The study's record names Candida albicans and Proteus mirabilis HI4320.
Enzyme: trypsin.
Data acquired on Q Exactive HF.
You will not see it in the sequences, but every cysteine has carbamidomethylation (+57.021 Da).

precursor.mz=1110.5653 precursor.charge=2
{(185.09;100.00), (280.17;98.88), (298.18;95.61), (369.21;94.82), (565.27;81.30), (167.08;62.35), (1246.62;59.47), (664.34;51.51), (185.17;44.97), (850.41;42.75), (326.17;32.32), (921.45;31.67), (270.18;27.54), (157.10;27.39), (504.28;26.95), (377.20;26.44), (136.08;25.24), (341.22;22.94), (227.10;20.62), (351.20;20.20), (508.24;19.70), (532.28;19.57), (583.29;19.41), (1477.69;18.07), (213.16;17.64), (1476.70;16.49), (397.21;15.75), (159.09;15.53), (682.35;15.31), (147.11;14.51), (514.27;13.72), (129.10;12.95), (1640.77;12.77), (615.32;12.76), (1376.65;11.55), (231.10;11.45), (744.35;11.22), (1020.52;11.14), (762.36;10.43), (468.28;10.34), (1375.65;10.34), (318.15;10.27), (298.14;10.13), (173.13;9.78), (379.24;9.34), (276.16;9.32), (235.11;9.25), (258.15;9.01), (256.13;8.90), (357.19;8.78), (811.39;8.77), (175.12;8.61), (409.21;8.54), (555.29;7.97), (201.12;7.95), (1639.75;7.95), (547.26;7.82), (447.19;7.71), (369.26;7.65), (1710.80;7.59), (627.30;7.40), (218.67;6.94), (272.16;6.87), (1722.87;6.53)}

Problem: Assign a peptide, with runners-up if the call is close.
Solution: {"VIPSIAYTEPEVAWVGMTEK": "almost certain, 99%"}

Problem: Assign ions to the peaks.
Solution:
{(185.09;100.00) [none], (280.17;98.88) [internal IPS-H2O], (298.18;95.61) [internal IPS], (369.21;94.82) [internal PSIA], (565.27;81.30) [y5], (167.08;62.35) [none], (1246.62;59.47) [y11], (664.34;51.51) [y6], (185.17;44.97) [a2], (850.41;42.75) [y7], (326.17;32.32) [internal PEV], (921.45;31.67) [y8], (270.18;27.54) [none], (157.10;27.39) [none], (504.28;26.95) [none], (377.20;26.44) [y3], (136.08;25.24) [imm. Y], (341.22;22.94) [none], (227.10;20.62) [none], (351.20;20.20) [none], (508.24;19.70) [y4], (532.28;19.57) [internal PSIAY], (583.29;19.41) [internal PEVAW], (1477.69;18.07) [none], (213.16;17.64) [b2], (1476.70;16.49) [y13], (397.21;15.75) [internal PEVA], (159.09;15.53) [imm. W], (682.35;15.31) [internal PEVAWV], (147.11;14.51) [y1], (514.27;13.72) [none], (129.10;12.95) [y1-H2O], (1640.77;12.77) [none], (615.32;12.76) [none], (1376.65;11.55) [y12 isotope], (231.10;11.45) [none], (744.35;11.22) [none], (1020.52;11.14) [y9], (762.36;10.43) [none], (468.28;10.34) [none], (1375.65;10.34) [y12], (318.15;10.27) [none], (298.14;10.13) [none], (173.13;9.78) [none], (379.24;9.34) [b4-H2O], (276.16;9.32) [y2], (235.11;9.25) [none], (258.15;9.01) [y2-H2O], (256.13;8.90) [none], (357.19;8.78) [internal VAW], (811.39;8.77) [y14-H2O++], (175.12;8.61) [none], (409.21;8.54) [none], (555.29;7.97) [none], (201.12;7.95) [none], (1639.75;7.95) [y14], (547.26;7.82) [y5-H2O], (447.19;7.71) [none], (369.26;7.65) [none], (1710.80;7.59) [y15], (627.30;7.40) [none], (218.67;6.94) [none], (272.16;6.87) [internal SIA], (1722.87;6.53) [none]}

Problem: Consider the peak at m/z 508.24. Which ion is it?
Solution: Assignment for m/z 508.24: y4, i.e. the last 4 residues (MTEK), charge 1+.

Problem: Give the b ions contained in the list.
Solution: b2.